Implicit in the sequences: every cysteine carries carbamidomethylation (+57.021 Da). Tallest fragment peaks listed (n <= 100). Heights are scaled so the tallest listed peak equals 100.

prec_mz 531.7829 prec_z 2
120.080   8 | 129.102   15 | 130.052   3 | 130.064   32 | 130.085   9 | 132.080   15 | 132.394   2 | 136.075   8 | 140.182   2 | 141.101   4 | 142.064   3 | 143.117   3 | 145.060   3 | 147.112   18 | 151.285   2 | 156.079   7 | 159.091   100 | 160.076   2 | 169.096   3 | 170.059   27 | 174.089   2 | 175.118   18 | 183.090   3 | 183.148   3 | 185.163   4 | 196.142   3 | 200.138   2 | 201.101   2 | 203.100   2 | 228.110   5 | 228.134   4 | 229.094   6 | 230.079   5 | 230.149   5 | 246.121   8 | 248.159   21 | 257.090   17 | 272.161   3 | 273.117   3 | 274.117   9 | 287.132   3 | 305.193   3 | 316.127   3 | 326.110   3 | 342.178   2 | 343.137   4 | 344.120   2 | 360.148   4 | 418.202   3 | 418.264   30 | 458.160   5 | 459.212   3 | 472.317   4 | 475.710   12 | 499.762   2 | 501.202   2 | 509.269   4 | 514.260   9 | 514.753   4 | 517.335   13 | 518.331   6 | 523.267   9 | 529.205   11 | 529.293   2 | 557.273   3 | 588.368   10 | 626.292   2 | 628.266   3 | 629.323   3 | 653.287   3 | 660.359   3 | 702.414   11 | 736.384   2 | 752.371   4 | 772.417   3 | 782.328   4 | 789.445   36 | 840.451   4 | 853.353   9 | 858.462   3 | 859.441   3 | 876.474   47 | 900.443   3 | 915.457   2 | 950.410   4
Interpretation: WSSNAVGITK (99%)
Formula: C47H75N13O15
Theoretical neutral mass: 1061.5506 Da
Precursor mass error: +0.6 ppm
Matched intensity: 56%
Backbone bonds with an ion: 8 of 9
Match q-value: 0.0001
From protein: Methionine--tRNA ligase, cytoplasmic (mars-1, Q20970)
Location: 247-256
Precursor neutral mass: 1061.551 Da
Order not shown by the fragments: G7-I8
Peak labels:
159.091,immonium W
876.474,y9
789.445,y8
418.264,y4
248.159,y2
147.112,y1
129.102,y1-H2O
517.335,y5
702.414,y7
529.205,b5-NH3
588.368,y6
274.117,b2
523.267,precursor-NH3²⁺
130.085,y1-NH3
246.121,a2
230.149,y2-H2O
458.160,b4-NH3
360.148,int. SSNA
343.137,b3-H2O
228.134,int. AVG
858.462,y9-H2O
859.441,y9-NH3
772.417,y8-NH3
628.266,b6-NH3
272.161,int. GIT
273.117,int. SNA
342.178,int. NAVG

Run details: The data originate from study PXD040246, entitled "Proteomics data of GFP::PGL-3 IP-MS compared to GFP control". The analysed material came from Caenorhabditis elegans. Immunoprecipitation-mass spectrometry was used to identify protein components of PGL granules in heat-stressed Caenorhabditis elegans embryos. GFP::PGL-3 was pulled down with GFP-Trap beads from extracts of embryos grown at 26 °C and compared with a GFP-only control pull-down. Sample conditions: material: embryos; treatment: heat stress (26 °C); extract: GFP-Trap immunoprecipitation. Peptides were generated by digestion with trypsin. Instrument used: Orbitrap Exploris 480. Fragmentation used: HCD.